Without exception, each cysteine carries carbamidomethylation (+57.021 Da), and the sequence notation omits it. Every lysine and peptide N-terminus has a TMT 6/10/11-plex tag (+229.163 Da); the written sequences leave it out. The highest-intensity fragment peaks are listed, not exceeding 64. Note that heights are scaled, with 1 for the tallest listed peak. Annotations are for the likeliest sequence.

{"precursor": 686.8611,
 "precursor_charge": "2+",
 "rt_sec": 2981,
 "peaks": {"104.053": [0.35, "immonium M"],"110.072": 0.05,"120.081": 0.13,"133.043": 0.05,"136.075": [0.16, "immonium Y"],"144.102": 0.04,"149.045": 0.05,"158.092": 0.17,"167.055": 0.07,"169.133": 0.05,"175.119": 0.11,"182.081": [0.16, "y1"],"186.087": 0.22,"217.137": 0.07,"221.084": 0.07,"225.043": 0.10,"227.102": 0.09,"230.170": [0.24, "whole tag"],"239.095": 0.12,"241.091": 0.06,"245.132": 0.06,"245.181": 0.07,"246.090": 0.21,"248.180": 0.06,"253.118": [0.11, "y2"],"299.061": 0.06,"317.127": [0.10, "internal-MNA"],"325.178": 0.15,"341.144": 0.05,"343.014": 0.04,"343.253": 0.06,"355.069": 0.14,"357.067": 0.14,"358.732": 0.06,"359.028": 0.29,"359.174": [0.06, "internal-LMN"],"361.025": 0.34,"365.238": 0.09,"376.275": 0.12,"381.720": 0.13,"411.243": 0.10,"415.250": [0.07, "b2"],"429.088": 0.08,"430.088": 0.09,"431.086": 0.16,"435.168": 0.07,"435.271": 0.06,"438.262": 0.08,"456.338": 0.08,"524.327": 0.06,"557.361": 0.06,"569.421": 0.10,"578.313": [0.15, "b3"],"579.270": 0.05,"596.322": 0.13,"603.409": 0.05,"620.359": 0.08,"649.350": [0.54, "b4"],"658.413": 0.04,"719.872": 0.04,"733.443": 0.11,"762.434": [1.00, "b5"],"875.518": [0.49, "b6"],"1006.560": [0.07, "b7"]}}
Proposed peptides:
1. ANYALLMNAY | high
PTMs: only the fixed ones
Elemental formula: C60[13C]4H98N13[15N]O17S
Precursor error: +1.2 ppm
Intensity explained: 42%
Precursor neutral mass: 1371.708 Da
Termini: one end was not made by the enzyme

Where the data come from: Derived from Oceanidesulfovibrio marinus. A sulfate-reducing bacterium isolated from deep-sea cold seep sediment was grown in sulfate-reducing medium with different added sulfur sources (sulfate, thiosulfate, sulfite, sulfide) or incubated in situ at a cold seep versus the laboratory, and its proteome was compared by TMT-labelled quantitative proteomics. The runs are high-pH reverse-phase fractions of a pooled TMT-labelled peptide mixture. Conditions of this sample: run type: fraction series; strain: CS1; material: cells. The protease here was trypsin. Note that the data were acquired on Q Exactive Plus with HCD fragmentation.